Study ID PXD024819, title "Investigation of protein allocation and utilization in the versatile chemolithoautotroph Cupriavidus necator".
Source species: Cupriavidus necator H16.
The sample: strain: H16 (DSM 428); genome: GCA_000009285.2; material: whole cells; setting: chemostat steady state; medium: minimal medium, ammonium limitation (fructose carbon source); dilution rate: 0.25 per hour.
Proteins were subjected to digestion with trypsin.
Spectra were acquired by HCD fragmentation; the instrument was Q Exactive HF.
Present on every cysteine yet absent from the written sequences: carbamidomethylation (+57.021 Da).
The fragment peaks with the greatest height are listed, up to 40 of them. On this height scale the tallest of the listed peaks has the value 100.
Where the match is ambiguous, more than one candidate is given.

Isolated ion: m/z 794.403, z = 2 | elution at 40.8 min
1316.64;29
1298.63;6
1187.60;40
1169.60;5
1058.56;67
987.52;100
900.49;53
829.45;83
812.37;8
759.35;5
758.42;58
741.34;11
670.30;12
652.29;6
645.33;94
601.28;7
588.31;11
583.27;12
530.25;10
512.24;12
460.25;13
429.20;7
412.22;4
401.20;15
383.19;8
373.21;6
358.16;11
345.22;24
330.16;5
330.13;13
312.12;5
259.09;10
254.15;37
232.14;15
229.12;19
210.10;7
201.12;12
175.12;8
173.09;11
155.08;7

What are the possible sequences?
ATVEEASAALGQDLGR [0.99]

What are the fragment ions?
[(155.08, "b2-H2O"), (173.09, "b2"), (175.12, "y1"), (201.12, "int. TV"), (229.12, "int. VE"), (232.14, "y2"), (254.15, "b3-H2O"), (259.09, "int. EE"), (312.12, "int. EEA-H2O"), (330.13, "int. EEA"), (330.16, "int. TVE"), (345.22, "y3"), (358.16, "int. VEE"), (373.21, "a4"), (383.19, "b4-H2O"), (401.20, "b4"), (429.20, "int. VEEA"), (460.25, "y4"), (512.24, "b5-H2O"), (530.25, "b5"), (583.27, "b6-H2O"), (588.31, "y5"), (601.28, "b6"), (645.33, "y6"), (670.30, "b7-H2O"), (741.34, "b8-H2O"), (758.42, "y7"), (759.35, "b8"), (812.37, "b9-H2O"), (829.45, "y8"), (900.49, "y9"), (987.52, "y10"), (1058.56, "y11"), (1169.60, "y12-H2O"), (1187.60, "y12"), (1298.63, "y13-H2O"), (1316.64, "y13")]